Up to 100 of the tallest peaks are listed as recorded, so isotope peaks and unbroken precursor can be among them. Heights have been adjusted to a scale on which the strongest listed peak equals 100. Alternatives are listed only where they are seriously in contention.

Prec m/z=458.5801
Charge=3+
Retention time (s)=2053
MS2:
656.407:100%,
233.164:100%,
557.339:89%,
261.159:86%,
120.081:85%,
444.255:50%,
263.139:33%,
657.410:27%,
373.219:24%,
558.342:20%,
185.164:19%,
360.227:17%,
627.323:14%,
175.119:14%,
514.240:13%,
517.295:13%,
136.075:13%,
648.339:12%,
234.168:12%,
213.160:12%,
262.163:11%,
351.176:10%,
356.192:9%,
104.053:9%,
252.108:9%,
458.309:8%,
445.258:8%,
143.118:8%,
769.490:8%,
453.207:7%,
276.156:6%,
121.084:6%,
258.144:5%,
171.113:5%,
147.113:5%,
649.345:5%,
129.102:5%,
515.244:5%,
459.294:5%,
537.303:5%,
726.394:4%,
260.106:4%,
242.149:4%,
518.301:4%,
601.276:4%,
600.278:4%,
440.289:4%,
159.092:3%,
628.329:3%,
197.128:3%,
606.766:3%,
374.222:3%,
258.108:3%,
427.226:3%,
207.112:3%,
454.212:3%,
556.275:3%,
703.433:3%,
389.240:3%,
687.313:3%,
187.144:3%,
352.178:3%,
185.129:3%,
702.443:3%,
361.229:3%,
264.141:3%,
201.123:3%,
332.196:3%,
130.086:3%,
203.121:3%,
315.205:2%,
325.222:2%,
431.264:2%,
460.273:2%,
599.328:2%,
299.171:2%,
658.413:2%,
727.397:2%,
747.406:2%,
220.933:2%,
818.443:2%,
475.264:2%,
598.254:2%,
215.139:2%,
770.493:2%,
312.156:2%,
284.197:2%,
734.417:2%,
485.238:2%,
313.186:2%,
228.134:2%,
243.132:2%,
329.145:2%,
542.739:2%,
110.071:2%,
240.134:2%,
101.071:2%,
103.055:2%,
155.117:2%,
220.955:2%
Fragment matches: 104.053 -> immonium M; 110.071 -> immonium H; 129.102 -> y1-H2O; 130.086 -> y1-NH3; 136.075 -> immonium Y; 147.113 -> y1; 252.108 -> b2; 258.144 -> y2-H2O; 276.156 -> y2; 351.176 -> b3; 352.178 -> b3 iso1; 389.240 -> y3; 460.273 -> y4; 514.240 -> b4; 515.244 -> b4 iso1; 517.295 -> y5; 518.301 -> y5 iso1; 599.328 -> a5; 627.323 -> b5; 628.329 -> b5 iso1; 648.339 -> y6; 649.345 -> y6 iso1; 726.394 -> b6; 727.397 -> b6 iso1; 747.406 -> y7
Potential peptides:
  NHVYLVMGAIEK: probable
PTMs: none; Calculated mass: 1372.7173 Da; Precursor error: +0.8 ppm; Share of listed intensity explained: 15%; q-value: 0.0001; Residues the ladder does not order: N1-H2
Likely interfering peptide: KPVPDFSFYDR (3+, m/z 457.56): 175.119 -> y1; 325.222 -> b3; 453.207 -> y3; 537.303 -> b5; 600.278 -> y4; 687.313 -> y5

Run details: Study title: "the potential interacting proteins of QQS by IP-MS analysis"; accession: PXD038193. Organism: Arabidopsis thaliana. Recorded for this sample: material: anthers; time: flower stage 12-15; genotype: QQS overexpression (35S:QQS-GFP); extract: anti-GFP immunoprecipitation. The protein sample was treated with trypsin for digestion. Mass spectrometer LTQ, fragmentation HCD.